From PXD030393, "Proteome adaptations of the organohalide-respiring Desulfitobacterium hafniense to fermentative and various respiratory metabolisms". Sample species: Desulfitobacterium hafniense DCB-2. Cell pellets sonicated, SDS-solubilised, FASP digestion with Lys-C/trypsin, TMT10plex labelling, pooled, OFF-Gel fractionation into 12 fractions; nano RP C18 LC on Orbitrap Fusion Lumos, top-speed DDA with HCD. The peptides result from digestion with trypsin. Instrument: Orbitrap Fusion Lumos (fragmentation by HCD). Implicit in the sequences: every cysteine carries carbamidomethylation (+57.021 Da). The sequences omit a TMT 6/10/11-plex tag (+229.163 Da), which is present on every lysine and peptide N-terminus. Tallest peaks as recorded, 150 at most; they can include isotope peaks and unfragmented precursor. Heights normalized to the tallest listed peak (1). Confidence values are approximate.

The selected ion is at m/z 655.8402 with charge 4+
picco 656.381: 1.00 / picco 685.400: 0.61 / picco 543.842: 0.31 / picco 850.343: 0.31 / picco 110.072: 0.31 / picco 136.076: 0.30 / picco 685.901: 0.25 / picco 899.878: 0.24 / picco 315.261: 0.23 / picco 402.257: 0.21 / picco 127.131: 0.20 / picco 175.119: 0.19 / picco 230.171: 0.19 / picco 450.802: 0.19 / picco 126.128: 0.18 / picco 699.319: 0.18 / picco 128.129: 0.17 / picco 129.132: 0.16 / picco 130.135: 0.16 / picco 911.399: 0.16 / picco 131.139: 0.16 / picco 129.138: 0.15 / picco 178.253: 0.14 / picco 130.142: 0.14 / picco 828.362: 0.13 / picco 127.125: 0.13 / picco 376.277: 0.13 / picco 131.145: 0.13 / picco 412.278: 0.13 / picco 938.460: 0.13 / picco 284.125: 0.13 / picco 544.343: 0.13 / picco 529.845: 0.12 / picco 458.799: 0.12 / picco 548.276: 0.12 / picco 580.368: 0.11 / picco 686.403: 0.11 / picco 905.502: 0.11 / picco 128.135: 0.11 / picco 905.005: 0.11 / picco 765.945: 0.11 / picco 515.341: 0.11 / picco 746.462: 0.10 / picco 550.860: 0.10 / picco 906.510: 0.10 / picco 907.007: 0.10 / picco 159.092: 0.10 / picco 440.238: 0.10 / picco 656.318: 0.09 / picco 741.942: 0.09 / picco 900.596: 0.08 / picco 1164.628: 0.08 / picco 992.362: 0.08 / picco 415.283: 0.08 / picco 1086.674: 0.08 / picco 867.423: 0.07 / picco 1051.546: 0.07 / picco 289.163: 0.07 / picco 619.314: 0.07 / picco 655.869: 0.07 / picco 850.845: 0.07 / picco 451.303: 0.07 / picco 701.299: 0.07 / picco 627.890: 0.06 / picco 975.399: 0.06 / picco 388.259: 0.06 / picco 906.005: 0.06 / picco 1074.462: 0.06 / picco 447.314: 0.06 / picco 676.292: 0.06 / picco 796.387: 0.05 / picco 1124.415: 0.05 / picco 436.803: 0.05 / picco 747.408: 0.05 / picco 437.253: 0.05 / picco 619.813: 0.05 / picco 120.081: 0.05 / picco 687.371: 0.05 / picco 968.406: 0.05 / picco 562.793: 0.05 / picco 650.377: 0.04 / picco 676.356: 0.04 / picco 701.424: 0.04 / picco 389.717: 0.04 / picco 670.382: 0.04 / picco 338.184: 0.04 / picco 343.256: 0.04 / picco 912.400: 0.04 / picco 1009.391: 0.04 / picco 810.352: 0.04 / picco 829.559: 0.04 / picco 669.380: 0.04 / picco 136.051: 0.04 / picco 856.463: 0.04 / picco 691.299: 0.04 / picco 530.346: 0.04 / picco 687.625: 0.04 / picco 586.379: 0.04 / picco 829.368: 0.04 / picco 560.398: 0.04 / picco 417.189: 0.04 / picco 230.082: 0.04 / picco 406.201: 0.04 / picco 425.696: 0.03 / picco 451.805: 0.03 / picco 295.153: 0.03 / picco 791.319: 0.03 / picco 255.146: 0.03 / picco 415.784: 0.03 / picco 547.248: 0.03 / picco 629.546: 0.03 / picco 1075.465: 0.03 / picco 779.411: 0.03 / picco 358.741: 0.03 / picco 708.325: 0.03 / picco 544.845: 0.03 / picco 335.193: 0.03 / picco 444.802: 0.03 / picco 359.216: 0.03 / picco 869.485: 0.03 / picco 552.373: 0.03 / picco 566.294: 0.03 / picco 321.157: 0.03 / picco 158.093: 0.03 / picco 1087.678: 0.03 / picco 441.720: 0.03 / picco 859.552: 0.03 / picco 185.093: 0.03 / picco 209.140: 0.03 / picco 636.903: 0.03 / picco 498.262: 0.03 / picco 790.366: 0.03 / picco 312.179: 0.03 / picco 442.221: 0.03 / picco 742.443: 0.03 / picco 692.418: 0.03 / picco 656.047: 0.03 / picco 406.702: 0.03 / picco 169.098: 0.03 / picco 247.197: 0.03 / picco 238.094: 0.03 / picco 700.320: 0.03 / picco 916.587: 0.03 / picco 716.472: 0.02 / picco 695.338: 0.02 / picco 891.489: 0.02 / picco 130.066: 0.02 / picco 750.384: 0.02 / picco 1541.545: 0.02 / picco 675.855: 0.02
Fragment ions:
| m/z | ion |
|---|---|
| 175.119 | y1 |
| 312.179 | y2 |
| 440.238 | y3 |
| 699.319 | y6 |
| 828.362 | y7 |
| 975.399 | y8 |
| 716.472 | b2 |
| 358.741 | b2++ |
| 829.559 | b3 |
| 415.283 | b3++ |
| 900.596 | b4 |
| 450.802 | b4++ |
| 1086.674 | b5 |
| 543.842 | b5++ |
| 627.890 | b7++ |
| 685.400 | b8++ |
| 741.942 | b9++ |
| 158.093 | y1-NH3 |
| 295.153 | y2-NH3 |
| 810.352 | y7-H2O |
| 911.399 | y8-CH4SO |
| 1074.462 | y9-CH4SO |
| 284.125 | internal-PAD |
| 110.072 | H immonium |
| 136.076 | Y immonium |
| 159.092 | W immonium |
| 230.171 | whole tag |
| 126.128 | reporter ion |
| 127.125 | reporter ion |
| 127.131 | reporter ion |
| 128.129 | reporter ion |
| 128.135 | reporter ion |
| 129.132 | reporter ion |
| 129.138 | reporter ion |
| 130.135 | reporter ion |
| 130.142 | reporter ion |
| 131.139 | reporter ion |
| 131.145 | reporter ion |
| 415.784 | b3++ M+1 |
| 451.303 | b4++ M+1 |
| 451.805 | b4++ M+2 |
| 544.343 | b5++ M+1 |
| 544.845 | b5++ M+2 |
| 685.901 | b8++ M+1 |
| 686.403 | b8++ M+2 |
| 700.320 | y6 M+1 |
| 742.443 | b9++ M+1 |
| 829.368 | y7 M+1 |
| 912.400 | y8-CH4SO M+1 |
| 1075.465 | y9-CH4SO M+1 |
| 1087.678 | b5 M+1 |
Hits:
1) KELAWPADLYM(ox)EGSDQHR [near certain]
PTMs: oxidation on M11
Precursor mass error: +6.1 ppm
Matched intensity: 47%
Bonds covered: 13 of 17
From protein: Isoleucine--tRNA ligase (ileS, B8FT35)
Location: 542-559
Species: Desulfitobacterium hafniense
Another precursor seems to contribute: KSEILAATEEVYR, 3+, precursor 656.38. Ions: y2 338.184, y3 437.253, y4 566.294, y5 695.338, y6 796.387, y7 867.423, b4 916.587, y8 938.460, y9 1051.546, y10 1164.628